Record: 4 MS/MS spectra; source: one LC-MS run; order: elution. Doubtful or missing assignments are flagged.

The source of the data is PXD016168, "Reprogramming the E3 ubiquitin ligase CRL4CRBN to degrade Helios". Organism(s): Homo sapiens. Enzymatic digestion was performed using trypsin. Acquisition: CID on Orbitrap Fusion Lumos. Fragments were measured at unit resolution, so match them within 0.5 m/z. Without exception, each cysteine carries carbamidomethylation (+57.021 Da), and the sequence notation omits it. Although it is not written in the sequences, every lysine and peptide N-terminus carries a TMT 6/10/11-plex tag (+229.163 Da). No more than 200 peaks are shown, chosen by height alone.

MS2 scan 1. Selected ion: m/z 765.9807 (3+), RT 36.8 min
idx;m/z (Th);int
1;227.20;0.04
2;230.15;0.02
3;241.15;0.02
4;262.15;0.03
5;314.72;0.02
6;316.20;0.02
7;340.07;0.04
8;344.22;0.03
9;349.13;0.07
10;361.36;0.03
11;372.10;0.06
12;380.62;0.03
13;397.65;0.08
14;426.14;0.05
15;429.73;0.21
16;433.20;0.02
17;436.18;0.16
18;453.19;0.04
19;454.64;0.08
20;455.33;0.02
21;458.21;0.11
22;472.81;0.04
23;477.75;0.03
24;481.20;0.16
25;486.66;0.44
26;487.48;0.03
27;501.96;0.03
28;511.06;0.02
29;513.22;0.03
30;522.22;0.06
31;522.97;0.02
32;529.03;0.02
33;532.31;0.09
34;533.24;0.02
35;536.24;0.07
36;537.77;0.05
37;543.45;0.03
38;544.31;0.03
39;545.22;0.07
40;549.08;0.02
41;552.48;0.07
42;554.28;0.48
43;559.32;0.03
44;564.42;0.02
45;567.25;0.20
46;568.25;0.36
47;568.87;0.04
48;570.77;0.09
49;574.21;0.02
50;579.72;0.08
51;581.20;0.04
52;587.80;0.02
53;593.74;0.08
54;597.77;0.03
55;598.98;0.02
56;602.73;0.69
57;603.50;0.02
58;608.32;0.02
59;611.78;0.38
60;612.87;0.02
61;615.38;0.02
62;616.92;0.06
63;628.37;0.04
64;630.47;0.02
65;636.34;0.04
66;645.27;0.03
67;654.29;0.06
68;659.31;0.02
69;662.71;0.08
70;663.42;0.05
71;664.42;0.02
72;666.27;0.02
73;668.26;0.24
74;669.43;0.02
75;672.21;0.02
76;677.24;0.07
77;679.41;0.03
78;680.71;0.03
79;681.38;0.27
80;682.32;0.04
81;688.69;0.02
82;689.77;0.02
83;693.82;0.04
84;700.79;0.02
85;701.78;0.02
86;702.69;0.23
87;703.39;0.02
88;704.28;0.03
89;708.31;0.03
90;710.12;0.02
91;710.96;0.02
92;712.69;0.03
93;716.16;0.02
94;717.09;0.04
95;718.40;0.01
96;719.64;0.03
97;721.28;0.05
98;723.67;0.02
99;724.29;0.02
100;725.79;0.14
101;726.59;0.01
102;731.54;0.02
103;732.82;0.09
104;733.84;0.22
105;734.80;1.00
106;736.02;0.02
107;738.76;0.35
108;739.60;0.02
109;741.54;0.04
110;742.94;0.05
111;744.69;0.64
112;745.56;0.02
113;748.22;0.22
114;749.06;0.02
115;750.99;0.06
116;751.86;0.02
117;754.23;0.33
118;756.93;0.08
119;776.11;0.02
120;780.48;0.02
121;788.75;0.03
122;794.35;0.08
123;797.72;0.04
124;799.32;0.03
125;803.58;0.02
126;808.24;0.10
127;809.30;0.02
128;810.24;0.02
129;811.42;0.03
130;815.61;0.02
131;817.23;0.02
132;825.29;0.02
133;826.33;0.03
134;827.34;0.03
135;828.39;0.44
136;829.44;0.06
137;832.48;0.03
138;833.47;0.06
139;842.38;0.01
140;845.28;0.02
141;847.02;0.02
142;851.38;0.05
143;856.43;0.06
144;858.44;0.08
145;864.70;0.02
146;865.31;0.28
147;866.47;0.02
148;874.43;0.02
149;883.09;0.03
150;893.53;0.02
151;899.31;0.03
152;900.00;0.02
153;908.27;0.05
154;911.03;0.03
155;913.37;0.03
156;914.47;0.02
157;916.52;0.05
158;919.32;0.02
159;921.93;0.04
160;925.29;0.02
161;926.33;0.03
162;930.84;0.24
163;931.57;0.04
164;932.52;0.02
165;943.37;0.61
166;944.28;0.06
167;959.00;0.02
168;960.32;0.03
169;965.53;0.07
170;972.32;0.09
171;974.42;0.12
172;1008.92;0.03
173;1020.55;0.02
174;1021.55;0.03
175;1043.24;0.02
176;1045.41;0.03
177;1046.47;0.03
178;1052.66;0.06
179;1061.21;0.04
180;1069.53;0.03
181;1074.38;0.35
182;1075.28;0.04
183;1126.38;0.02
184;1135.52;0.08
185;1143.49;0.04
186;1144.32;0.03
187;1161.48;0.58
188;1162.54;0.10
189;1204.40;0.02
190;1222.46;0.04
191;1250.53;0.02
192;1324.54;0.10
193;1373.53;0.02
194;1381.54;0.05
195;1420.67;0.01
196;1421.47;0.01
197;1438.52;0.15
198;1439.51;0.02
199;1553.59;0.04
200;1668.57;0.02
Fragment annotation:
mz,ion
262.15,y2 +SR
349.13,y3 +S
436.18,y4 +S
567.25,y5 +M
681.38,y6 +N
828.39,y7 +F
943.37,y8 +N(+0.98)
1074.38,y9 +M
537.77,y9++
1161.48,y10 +S
581.20,y10++
1324.54,y11 +Y
662.71,y11++
1381.54,y12 +G
1438.52,y13 +G
1553.59,y14 +D
1668.57,y15 +D
908.27,y16++ +M(+15.99)
344.22,b2 +GG
481.20,b3 +H
628.37,b4 +M(+15.99)
858.44,b6 +DD
429.73,b6++
458.21,b7++ +G
972.32,b8 +G
486.66,b8++
1135.52,b9 +Y
568.25,b9++
1222.46,b10 +S
611.78,b10++
677.24,b11++ +M
734.80,b12++ +N(+0.98)
808.24,b13++ +F
865.31,b14++ +N
930.84,b15++ +M
974.42,b16++ +S
602.73,b10-H2O++
668.26,b11-H2O++
725.79,b12-H2O++
682.32,y6 isotope
829.44,y7 isotope
944.28,y8 isotope
1075.28,y9 isotope
1162.54,y10 isotope
1439.51,y13 isotope
Leading candidate: GGHM(+15.99)DDGGYSMN(+0.98)FNMSSSR [confident, 99%]
Measured neutral mass: 2294.920 Da

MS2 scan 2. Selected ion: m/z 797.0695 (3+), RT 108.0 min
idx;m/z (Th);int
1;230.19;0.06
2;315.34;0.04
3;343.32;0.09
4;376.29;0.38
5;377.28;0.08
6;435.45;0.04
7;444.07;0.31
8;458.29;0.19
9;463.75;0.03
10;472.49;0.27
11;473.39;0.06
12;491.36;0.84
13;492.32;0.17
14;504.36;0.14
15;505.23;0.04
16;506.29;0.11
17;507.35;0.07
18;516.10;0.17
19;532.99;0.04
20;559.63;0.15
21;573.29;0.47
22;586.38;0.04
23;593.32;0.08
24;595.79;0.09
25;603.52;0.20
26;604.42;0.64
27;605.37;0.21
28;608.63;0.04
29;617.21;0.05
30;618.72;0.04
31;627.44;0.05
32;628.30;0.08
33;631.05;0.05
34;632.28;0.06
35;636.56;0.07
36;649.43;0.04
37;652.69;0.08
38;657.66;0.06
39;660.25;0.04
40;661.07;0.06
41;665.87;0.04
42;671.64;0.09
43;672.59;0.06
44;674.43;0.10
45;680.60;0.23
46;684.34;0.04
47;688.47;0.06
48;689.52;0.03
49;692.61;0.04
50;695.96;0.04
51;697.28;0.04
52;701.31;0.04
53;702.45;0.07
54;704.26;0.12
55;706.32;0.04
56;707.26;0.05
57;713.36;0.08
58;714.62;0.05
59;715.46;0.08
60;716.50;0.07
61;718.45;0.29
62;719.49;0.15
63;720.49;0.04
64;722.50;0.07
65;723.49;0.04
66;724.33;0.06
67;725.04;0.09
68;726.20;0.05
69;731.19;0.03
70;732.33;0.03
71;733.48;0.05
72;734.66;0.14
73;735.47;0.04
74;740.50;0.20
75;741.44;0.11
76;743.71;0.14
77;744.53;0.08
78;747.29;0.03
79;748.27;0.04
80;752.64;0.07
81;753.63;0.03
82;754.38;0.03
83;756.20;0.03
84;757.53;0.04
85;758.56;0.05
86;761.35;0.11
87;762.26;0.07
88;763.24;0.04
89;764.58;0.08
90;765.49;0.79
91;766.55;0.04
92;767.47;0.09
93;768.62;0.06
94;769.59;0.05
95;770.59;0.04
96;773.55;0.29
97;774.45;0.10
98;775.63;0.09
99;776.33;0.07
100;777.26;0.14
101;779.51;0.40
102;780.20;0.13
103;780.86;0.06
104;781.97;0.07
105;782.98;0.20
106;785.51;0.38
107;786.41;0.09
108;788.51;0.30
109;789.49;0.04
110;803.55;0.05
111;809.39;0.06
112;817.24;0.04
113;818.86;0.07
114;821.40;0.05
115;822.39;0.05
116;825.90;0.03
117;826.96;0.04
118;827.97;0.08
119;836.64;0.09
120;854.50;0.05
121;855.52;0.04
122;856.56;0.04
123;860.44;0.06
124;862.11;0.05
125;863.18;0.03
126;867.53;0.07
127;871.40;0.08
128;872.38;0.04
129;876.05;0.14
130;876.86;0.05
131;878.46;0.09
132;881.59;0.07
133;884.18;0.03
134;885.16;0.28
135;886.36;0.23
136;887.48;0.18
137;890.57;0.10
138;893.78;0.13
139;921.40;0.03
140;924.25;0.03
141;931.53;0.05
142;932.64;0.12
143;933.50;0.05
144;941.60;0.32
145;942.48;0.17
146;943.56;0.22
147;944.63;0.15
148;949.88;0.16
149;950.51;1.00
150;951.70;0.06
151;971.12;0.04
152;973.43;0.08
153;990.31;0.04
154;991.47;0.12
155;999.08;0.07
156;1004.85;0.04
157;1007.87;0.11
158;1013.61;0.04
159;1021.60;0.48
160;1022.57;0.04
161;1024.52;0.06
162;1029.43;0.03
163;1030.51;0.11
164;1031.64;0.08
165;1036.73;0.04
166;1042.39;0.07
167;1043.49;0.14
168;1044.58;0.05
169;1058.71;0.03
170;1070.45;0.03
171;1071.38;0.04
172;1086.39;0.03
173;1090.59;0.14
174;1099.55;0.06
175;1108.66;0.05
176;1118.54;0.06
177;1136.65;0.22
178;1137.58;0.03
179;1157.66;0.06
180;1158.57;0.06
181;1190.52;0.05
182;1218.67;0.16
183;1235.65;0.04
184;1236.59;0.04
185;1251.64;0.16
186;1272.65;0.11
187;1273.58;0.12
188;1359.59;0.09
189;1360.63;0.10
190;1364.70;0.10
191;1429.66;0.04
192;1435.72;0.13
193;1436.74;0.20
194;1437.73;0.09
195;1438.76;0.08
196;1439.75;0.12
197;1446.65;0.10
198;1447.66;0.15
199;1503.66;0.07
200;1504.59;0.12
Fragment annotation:
mz,ion
376.29,y1 +K
491.36,y2 +D
604.42,y3 +L
718.45,y4 +N
444.07,y6++ +PA
943.56,y7 +G
472.49,y7++
1030.51,y8 +S
559.63,y9++ +S
674.43,y11++ +N(+0.98)D
725.04,y12++ +T
343.32,b1 +I
506.29,b2 +Y
593.32,b3 +S
740.50,b4 +F
854.50,b5 +N
941.60,b6 +S
1157.66,b8 +TN(+0.98)
1272.65,b9 +D
1359.59,b10 +S
680.60,b10++
1446.65,b11 +S
1503.66,b12 +G
836.64,b14++ +PA
893.78,b15++ +N
949.88,b16++ +L
586.38,y3-H2O
377.28,y1 isotope
492.32,y2 isotope
605.37,y3 isotope
719.49,y4 isotope
741.44,b4 isotope
944.63,y7 isotope
1031.64,y8 isotope
1360.63,b10 isotope
Leading candidate: IYSFNSTN(+0.98)DSSGPANLDK [likely, 70%]; or IYSFN(+0.98)STNDSSGPANLDK [unlikely, 20%]
Source protein: ATP-dependent RNA helicase DHX29 (DHX29, Q7Z478); Protein's organism: Homo sapiens; Measured neutral mass: 2388.187 Da

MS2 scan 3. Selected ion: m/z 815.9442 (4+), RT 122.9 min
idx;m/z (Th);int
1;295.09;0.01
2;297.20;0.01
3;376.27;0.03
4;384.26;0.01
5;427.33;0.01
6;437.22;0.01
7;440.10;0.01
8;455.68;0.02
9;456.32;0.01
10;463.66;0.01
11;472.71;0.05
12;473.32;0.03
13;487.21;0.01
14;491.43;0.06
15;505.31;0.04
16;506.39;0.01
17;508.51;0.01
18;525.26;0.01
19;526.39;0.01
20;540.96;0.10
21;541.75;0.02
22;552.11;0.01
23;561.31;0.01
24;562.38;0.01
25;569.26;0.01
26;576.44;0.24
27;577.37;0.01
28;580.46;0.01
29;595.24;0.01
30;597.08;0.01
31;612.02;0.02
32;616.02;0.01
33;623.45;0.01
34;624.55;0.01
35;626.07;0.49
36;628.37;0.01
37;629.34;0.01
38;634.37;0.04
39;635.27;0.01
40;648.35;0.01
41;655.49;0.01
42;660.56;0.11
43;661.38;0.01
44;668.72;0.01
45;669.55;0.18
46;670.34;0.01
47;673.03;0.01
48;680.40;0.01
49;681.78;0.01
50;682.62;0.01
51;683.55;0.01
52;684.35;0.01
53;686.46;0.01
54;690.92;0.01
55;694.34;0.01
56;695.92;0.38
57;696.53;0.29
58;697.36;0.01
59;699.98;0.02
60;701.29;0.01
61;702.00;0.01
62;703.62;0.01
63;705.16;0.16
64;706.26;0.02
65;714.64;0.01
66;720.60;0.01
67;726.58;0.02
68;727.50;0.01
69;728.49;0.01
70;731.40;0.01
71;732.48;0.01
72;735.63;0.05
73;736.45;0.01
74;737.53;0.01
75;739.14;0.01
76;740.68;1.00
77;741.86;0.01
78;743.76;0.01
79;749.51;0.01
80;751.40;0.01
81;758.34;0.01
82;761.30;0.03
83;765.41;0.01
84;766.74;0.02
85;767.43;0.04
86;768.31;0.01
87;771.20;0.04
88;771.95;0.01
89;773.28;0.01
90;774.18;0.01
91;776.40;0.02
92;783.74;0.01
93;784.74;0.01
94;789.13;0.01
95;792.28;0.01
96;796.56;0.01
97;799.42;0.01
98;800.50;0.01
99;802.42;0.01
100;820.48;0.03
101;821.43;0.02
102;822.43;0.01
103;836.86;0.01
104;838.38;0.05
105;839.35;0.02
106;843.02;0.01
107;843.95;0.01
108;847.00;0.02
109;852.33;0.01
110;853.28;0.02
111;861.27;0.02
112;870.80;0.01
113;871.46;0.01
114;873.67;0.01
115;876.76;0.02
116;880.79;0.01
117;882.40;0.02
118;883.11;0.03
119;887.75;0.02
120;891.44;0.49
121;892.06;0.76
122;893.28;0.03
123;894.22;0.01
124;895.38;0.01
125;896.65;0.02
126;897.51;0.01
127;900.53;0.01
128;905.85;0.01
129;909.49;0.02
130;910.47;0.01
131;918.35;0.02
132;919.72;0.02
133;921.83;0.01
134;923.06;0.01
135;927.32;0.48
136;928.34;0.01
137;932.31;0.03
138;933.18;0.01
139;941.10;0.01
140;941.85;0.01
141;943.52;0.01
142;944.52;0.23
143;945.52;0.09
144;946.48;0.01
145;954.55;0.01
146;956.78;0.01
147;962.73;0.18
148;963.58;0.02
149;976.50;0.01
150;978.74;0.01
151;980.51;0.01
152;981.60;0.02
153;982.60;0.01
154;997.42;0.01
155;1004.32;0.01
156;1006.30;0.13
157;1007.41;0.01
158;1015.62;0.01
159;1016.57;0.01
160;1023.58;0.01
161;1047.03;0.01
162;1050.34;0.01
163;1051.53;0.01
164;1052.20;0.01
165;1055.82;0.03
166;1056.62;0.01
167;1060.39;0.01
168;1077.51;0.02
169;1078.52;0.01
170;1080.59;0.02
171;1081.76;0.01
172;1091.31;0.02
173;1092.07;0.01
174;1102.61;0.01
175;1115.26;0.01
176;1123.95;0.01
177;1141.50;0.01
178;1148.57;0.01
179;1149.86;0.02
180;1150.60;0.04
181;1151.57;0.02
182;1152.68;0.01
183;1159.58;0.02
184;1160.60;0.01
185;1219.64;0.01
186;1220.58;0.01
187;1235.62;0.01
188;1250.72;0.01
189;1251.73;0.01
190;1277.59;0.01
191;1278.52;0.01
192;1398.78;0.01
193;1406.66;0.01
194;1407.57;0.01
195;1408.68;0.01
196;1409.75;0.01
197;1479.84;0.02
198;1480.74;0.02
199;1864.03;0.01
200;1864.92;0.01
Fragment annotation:
mz,ion
376.27,y1 +K
505.31,y2 +E
634.37,y3 +E
776.40,y5 +AA
944.52,y7 +PA
472.71,y7++
699.98,y13++
735.63,y14++ +A
771.20,y15++ +A
891.44,y18++ +PGS
927.32,y19++ +A
962.73,y20++ +A
1006.30,y21++ +S
1055.82,y22++ +V
1091.31,y23++ +A
981.60,b9
540.96,b10++ +V
576.44,b11++ +A
626.07,b12++ +V
669.55,b13++ +S
1479.84,b15 +AA
740.68,b15++
861.27,b18++ +PGS
932.31,b20++ +AA
660.56,b13-H2O++
705.16,y4 or b14++
506.39,y2 isotope
635.27,y3 isotope
945.52,y7 isotope
982.60,b9 isotope
1480.74,b15 isotope
Leading candidate: LAS(+27.99)VPAGGAVAVSAAPGSAAPAAGSAPAAAEEK [probable, 85%]; or another sequence or form [unlikely, 15%]
Source protein: Large ribosomal subunit protein P2 (RPLP2, P05387); Protein's organism: Homo sapiens; Measured neutral mass: 3259.748 Da

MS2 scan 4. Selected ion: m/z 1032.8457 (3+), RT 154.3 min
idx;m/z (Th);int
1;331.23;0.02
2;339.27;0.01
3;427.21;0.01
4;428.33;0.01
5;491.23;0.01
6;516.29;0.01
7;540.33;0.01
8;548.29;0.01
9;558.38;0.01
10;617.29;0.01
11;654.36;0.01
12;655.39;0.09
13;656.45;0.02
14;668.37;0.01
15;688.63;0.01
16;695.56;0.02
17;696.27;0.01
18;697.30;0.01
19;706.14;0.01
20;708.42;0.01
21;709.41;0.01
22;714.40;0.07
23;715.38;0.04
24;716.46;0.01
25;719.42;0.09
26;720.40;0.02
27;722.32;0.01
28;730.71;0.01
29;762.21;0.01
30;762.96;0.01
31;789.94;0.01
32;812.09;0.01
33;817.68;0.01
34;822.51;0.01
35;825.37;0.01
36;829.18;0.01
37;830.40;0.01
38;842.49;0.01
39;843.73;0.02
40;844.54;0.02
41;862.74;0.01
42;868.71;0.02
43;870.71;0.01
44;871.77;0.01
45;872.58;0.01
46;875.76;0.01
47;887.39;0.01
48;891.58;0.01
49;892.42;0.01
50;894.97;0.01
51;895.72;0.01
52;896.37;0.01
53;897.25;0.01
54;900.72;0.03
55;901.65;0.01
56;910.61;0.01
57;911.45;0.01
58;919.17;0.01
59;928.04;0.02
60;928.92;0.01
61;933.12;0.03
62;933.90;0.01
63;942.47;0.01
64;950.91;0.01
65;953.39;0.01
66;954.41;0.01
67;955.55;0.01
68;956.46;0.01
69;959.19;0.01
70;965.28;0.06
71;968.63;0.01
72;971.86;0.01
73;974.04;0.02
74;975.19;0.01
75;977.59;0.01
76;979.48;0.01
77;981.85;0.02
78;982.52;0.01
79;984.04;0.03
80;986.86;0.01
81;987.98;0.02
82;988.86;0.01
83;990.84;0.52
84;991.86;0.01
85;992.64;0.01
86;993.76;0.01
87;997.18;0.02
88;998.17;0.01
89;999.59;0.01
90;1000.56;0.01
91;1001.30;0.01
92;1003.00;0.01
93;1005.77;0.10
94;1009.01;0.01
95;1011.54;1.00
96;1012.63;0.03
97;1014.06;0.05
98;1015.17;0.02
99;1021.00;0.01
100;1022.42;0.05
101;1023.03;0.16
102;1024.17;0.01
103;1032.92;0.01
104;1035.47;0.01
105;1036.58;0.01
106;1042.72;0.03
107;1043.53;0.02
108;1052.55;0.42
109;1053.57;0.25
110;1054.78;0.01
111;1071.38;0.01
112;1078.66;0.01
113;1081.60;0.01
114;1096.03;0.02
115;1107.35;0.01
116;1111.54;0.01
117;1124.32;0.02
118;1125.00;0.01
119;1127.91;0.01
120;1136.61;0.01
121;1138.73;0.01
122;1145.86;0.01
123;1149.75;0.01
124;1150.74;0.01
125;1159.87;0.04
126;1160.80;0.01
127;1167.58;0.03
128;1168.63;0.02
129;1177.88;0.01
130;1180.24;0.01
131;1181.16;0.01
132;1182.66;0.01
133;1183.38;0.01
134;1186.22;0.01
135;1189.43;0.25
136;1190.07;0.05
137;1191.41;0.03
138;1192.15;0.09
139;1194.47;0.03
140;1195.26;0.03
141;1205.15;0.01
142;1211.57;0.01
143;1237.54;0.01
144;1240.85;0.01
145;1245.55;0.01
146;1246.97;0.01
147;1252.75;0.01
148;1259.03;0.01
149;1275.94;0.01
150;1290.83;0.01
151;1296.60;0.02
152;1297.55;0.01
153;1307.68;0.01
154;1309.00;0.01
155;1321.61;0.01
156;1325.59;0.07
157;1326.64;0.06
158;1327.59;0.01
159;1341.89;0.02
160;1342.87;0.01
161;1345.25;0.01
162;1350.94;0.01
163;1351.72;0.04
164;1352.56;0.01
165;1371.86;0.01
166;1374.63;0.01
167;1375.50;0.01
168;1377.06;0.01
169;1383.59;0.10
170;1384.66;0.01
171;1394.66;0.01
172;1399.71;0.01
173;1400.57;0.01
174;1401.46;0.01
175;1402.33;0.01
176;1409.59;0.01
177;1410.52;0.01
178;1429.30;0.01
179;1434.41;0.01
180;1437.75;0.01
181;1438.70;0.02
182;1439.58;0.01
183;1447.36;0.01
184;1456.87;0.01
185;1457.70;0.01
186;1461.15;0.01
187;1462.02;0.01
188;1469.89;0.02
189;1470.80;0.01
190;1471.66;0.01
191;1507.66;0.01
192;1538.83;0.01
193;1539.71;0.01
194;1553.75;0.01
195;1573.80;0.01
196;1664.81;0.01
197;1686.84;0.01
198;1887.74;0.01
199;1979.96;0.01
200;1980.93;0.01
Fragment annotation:
mz,ion
331.23,y3 +VGR
714.40,y7
1052.55,y10 +PLQ
1167.58,y11 +D
1189.43,y21++
719.42,b4
965.28,b14++
1022.42,b15++ +D
1325.59,b21++
1383.59,b22++ +D
715.38,y7 isotope
720.40,b4 isotope
1053.57,y10 isotope
1168.63,y11 isotope
Leading candidate: NM(+15.99)LDGYRPSMLYIEDPLQPGNDVGR isolated at M+1 [probable, 90%]; or N(+0.98)M(+15.99)LDGYRPSMLYIEDPLQPGNDVGR [unlikely, 5%]
Source protein: Terminal nucleotidyltransferase 4B (TENT4B, Q8NDF8); Protein's organism: Homo sapiens; Measured neutral mass: 3095.515 Da (M+1 peak)